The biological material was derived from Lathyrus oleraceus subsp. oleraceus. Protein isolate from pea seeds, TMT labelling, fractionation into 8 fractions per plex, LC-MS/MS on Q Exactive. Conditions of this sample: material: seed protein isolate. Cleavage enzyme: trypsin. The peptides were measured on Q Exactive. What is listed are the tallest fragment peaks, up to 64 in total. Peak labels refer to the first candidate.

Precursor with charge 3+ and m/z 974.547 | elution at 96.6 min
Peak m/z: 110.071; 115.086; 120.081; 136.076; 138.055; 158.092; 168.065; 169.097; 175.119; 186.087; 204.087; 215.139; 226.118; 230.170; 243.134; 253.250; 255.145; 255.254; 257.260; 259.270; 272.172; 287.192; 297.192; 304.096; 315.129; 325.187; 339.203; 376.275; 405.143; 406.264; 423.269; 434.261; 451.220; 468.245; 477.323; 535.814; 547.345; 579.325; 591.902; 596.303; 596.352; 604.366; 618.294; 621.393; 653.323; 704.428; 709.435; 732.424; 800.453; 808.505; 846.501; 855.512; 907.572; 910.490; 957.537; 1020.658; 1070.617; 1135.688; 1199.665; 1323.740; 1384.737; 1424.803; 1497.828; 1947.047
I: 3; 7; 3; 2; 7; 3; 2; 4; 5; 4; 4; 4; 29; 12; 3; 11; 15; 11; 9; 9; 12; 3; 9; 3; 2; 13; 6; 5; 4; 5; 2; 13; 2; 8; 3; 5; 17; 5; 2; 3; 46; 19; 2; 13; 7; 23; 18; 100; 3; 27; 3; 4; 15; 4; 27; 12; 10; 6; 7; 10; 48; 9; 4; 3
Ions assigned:
- y1 +R, 175.119
- y2 +P, 272.172
- y6, 596.352
- y7 +I, 709.435
- y8 +V, 808.505
- y9 +V, 907.572
- y10 +L, 1020.658
- y11 +D, 1135.688
- y13 +GM, 1323.740
- y14 +T, 1424.803
- b1 +(+229.16)-G, 287.192
- b2 +F, 434.261
- b3 +L, 547.345
- b4 +G, 604.366
- b5 +Q, 732.424
- b7 +PQ, 957.537
- b8 +L, 1070.617
- b9 +E, 1199.665
- b11 +NA, 1384.737
- b12 +L, 1497.828
- y1-NH3, 158.092
- y2-NH3, 255.145
- y6-NH3, 579.325
- a2, 406.264
- a5, 704.428
- internal PA, 169.097
- internal GQ, 186.087
- internal LT, 215.139
- internal QP, 226.118
- internal LE, 243.134
- internal GMD, 304.096
- internal ENA, 315.129
- internal PAGV, 325.187
- internal PQL, 339.203
- internal TGMD, 405.143
- internal PQLE, 468.245
- internal PQLENA, 653.323
- F immonium, 120.081
- intact tag, 230.170
Peptide candidates:
* (+229.16)-GFLGQPQLENALTGMDLVVIPAGVPR 99%
PTMs: a TMT 6/10/11-plex tag on the N-terminus
Intensity explained: 81%
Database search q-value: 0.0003
Neutral mass: 2920.619 Da